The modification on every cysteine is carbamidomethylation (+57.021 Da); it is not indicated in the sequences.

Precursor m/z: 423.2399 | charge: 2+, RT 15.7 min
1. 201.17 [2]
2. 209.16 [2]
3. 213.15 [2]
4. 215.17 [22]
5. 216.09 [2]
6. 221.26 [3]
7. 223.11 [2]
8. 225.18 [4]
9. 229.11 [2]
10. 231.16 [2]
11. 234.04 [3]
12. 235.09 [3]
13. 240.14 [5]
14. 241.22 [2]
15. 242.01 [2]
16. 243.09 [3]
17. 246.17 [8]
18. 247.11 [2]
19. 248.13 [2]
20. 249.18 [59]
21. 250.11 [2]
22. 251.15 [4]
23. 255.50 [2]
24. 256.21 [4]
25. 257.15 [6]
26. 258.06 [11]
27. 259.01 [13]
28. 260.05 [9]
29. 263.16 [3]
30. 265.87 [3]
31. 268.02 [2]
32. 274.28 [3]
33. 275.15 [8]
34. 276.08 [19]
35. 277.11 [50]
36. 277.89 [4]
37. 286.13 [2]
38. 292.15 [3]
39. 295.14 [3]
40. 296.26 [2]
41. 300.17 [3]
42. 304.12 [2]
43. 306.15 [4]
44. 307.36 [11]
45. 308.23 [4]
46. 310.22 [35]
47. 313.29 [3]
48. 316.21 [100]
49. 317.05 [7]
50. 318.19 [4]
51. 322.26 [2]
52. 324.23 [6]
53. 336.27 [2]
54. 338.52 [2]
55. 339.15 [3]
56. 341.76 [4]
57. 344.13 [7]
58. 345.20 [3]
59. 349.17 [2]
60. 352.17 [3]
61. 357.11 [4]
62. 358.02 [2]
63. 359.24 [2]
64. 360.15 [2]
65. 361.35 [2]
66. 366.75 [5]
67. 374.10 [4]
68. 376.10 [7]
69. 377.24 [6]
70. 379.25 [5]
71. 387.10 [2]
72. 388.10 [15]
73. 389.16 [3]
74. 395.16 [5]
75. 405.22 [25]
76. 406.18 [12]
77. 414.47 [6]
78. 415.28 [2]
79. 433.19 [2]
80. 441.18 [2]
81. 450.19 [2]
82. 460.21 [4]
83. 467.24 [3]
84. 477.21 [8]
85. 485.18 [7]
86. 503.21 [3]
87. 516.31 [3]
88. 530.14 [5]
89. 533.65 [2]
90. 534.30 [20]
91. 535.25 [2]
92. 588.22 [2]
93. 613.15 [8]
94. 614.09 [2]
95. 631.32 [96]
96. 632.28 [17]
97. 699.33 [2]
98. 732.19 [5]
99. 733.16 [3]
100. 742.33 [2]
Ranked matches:
  ITPGTTQK [99%]
Mods: none
Calculated monoisotopic mass: 844.4654 Da
Precursor error: -0.2 ppm
Cleavages seen: 5 of 7
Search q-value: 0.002
Protein: SPbeta prophage-derived uncharacterized protein YopQ (yopQ, O34448)
Protein positions: 43-50
Organism: Bacillus subtilis
Residues the ladder does not order: I1-T2
Identified fragments:
b2	215.17
y2-H2O	257.15
y2-NH3	258.06
y2	275.15
y6-H2O^2+	307.36
y6^2+	316.21
y4	477.21
y5	534.30
y5 13C	535.25
y6	631.32
y6 13C	632.28
b7	699.33

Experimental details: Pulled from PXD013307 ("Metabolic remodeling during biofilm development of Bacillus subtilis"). The origin of the sample is Bacillus subtilis subsp. subtilis NCIB 3610 = ATCC 6051 = DSM 10. Sample conditions: strain: NCIB 3610; material: pellicle biofilm cells; time: 32 h. Digestion protease: trypsin. The method of fragmentation was HCD. The fragment scans are low resolution (about ±0.5 m/z).